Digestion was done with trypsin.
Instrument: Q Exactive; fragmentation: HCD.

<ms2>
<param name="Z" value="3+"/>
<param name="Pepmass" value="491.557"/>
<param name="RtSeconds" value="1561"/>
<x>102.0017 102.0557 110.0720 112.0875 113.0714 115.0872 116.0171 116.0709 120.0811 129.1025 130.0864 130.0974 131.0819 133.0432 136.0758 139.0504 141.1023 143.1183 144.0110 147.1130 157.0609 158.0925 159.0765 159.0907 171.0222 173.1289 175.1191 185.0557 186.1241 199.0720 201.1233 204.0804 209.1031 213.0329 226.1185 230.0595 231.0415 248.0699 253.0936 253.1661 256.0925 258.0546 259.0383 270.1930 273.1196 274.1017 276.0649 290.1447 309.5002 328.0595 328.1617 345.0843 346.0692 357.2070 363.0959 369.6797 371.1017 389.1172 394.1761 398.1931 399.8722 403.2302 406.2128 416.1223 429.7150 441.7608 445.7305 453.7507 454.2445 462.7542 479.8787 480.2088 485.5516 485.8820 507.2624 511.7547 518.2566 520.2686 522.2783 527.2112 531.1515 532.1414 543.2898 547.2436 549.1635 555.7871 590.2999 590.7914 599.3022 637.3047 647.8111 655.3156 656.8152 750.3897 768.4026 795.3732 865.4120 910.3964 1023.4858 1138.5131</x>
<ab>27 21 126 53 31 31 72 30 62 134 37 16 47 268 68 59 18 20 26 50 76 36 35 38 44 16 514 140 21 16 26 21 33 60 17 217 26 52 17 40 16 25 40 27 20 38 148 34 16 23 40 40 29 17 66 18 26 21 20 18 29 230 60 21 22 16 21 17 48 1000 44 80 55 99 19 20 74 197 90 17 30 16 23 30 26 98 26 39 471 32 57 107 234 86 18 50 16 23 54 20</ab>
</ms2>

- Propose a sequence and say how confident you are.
  C(+57.02)DSADLRHDIDR
Match probability: 99%
Not ruled out: none close

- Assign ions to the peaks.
  - 110.0720: immonium H
- 112.0875: immonium R-17
- 131.0819: internal SA-28
- 133.0432: a1
- 158.0925: y1-17
- 159.0765: internal SA
- 175.1191: y1
- 248.0699: a2
- 253.0936: internal HD
- 256.0925: internal DSA-18
- 258.0546: b2-18
- 270.1930: internal LR
- 273.1196: y2-17
- 274.1017: internal DSA
- 276.0649: b2
- 290.1447: y2
- 328.1617: y5^2
- 345.0843: b3-18
- 363.0959: b3
- 399.8722: y10^3
- 403.2302: y3
- 406.2128: y6^2
- 416.1223: b4-18
- 453.7507: y7-18^2
- 454.2445: y7-17^2
- 462.7542: y7^2
- 485.5516: precursor-18^3
- 485.8820: precursor-17^3
- 511.7547: y8-17^2
- 518.2566: y4
- 520.2686: y8^2
- 522.2783: internal DLRH
- 527.2112: b9-17^2
- 531.1515: b5-18
- 549.1635: b5
- 555.7871: y9^2
- 590.2999: y10-18^2
- 590.7914: y10-17^2
- 599.3022: y10^2
- 637.3047: y5-18
- 647.8111: y11-18^2
- 655.3156: y5
- 656.8152: y11^2